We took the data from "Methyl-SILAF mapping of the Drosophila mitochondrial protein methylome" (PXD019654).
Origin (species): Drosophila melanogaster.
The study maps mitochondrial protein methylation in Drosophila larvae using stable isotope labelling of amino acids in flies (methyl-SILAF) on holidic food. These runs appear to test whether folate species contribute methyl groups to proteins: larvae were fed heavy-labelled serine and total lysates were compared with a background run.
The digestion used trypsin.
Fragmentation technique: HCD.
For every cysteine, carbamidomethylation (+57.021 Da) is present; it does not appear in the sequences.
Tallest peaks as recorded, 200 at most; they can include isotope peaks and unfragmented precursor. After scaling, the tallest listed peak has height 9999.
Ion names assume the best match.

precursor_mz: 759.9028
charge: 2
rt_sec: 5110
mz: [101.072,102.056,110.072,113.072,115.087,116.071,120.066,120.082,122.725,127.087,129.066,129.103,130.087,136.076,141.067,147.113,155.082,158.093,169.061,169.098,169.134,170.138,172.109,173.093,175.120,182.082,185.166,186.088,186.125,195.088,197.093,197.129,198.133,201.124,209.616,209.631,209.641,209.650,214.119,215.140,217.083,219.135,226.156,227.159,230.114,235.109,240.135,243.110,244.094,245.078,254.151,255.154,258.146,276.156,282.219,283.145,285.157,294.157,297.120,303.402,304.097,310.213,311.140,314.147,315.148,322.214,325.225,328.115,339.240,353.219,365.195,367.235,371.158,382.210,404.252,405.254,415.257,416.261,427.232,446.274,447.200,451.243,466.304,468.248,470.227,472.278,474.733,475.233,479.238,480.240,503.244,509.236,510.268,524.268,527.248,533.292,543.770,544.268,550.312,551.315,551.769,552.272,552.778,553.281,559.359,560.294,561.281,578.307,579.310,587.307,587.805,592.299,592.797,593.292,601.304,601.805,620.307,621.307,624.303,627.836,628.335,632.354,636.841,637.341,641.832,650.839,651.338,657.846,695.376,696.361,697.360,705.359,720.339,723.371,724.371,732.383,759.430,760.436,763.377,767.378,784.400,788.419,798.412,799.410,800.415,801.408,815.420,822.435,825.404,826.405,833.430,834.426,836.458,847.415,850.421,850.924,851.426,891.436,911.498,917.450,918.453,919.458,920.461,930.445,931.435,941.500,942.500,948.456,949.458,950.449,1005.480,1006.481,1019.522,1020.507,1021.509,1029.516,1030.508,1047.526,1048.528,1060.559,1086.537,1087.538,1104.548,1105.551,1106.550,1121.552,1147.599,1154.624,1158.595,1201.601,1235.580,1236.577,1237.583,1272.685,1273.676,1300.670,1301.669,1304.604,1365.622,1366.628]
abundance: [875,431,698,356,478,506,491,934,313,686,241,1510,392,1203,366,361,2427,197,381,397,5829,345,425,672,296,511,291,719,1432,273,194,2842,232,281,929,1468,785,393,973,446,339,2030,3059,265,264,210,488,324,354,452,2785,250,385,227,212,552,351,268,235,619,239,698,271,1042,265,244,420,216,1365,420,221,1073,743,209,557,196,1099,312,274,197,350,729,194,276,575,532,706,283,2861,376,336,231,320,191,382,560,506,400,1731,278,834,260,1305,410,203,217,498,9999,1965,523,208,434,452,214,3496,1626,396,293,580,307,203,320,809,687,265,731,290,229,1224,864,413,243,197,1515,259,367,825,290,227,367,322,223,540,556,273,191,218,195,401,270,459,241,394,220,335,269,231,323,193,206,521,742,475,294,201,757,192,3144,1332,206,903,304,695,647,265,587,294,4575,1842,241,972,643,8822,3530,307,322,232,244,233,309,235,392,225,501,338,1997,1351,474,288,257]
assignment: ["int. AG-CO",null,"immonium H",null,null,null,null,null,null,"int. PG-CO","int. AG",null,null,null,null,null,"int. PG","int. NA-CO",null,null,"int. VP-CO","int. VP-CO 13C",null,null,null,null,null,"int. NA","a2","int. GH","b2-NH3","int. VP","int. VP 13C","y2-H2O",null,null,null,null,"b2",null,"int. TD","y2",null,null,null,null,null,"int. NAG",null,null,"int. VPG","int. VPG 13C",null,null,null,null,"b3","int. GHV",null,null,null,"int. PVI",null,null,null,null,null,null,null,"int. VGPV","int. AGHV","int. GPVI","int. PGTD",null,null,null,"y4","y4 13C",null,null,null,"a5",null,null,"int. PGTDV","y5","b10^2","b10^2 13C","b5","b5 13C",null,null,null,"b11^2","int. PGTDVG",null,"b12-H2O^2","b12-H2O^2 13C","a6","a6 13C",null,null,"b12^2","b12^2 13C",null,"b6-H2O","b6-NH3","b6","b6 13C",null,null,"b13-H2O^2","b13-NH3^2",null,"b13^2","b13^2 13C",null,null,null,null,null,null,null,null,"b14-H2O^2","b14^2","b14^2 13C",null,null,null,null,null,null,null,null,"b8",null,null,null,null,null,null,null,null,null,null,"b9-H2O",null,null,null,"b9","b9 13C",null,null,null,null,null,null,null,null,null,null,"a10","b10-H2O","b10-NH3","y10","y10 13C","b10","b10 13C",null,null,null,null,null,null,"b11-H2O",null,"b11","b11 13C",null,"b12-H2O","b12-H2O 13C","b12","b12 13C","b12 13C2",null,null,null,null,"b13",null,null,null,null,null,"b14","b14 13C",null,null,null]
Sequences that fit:
  VNAGHVPGTDVGPVIS, 0.99
Mods: none; Formula: C66H107N19O22; Theoretical neutral mass: 1517.7838 Da; Error: +4.8 ppm; Intensity explained: 63%; Precursor neutral mass: 1517.791 Da